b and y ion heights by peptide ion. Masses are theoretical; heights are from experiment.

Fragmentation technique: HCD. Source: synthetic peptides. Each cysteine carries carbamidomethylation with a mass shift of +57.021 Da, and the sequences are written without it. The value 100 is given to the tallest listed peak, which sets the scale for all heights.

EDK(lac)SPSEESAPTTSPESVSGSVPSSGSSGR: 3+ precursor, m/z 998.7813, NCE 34
175.119 15 y1+
367.675 9 y8++
445.193 5 b3+
463.226 3 y5+
531.217 4 b9++
532.225 4 b4+
550.258 3 y6+
637.290 7 y7+
734.343 100 y8+
738.850 4 y16++
833.411 7 y9+
920.443 6 y10+
977.465 24 y11+
1064.497 39 y12+
1132.464 5 b10+
1163.565 4 y13+
1250.597 6 y14+
1476.693 7 y16+

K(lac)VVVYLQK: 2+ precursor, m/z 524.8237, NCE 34
147.113 36 y1+
275.171 25 y2+
300.192 39 b2+
388.255 23 y3+
399.260 24 b3+
498.329 11 b4+
551.319 31 y4+
650.387 32 y5+
661.392 7 b5+
749.456 100 y6+
848.524 25 y7+

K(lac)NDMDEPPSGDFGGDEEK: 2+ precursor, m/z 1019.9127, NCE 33
147.113 3 y1+
276.155 4 y2+
315.166 24 b2+
405.198 2 y3+
430.193 42 b3+
561.234 3 b4+
577.246 4 y5+
617.765 6 y12++
634.268 10 y6+
676.261 9 b5+
781.336 22 y7+
805.303 3 b6+
805.320 3 y15++
896.363 3 y8+
953.385 7 y9+
1040.417 11 y10+
1137.469 27 y11+
1234.522 100 y12+
1363.565 5 y13+
1478.592 7 y14+
1609.632 5 y15+

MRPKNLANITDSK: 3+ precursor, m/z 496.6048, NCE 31
147.113 43 y1+
234.145 100 y2+
288.149 29 b2+
314.173 10 b5++
349.172 5 y3+
370.715 14 b6++
406.234 14 b7++
450.219 38 y4+
463.255 10 b8++
488.259 14 y9++
513.297 24 b4+
519.797 10 b9++
563.304 24 y5+
627.340 29 b5+
627.835 52 b11++
677.346 57 y6+
748.384 33 y7+
811.461 14 b7+
861.468 5 y8+
925.504 5 b8+

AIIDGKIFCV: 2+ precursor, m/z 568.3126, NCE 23
118.086 4 y1+
185.128 54 b2+
278.117 14 y2+
298.213 11 b3+
413.239 6 b4+
425.185 5 y3+
429.758 4 b8++
476.252 33 y8++
509.773 6 b9++
532.794 3 y9++
538.269 2 y4+
598.356 2 b6+
666.364 2 y5+
711.440 5 b7+
723.386 22 y6+
838.413 67 y7+
858.508 10 b8+
951.497 100 y8+
1018.539 6 b9+